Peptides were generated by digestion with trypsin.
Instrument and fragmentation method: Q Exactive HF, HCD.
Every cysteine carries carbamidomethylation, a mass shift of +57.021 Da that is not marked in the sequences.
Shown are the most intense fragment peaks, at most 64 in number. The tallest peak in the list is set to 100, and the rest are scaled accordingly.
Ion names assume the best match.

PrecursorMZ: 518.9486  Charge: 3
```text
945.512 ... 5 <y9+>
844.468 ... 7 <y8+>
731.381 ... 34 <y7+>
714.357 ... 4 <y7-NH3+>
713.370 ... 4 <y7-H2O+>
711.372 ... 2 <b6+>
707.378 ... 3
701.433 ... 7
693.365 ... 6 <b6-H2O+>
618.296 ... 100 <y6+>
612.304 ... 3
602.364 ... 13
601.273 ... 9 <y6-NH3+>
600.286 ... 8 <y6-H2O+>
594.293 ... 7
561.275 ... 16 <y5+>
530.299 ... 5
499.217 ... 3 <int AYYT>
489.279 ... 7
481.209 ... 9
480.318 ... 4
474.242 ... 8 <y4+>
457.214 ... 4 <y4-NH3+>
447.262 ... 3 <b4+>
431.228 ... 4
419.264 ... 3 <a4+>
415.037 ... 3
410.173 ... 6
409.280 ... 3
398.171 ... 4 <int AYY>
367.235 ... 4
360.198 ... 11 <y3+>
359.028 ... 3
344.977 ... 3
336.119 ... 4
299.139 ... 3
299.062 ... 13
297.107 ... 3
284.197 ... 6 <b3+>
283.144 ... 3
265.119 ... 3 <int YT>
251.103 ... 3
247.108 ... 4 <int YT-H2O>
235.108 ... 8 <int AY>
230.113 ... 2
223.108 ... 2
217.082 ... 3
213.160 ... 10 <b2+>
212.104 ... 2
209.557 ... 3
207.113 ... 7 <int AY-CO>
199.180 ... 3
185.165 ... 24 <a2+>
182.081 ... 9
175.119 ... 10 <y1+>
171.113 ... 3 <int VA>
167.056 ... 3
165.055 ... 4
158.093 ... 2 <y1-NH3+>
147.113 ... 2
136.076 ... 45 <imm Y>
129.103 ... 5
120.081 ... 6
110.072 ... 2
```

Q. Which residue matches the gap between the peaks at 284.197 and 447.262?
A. The spacing comes out at 163.065. That corresponds to tyrosine (Y), residue mass 163.063.

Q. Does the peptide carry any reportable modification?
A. No, none to report.

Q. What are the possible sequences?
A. LVAYYTLIGSNGQR [99%]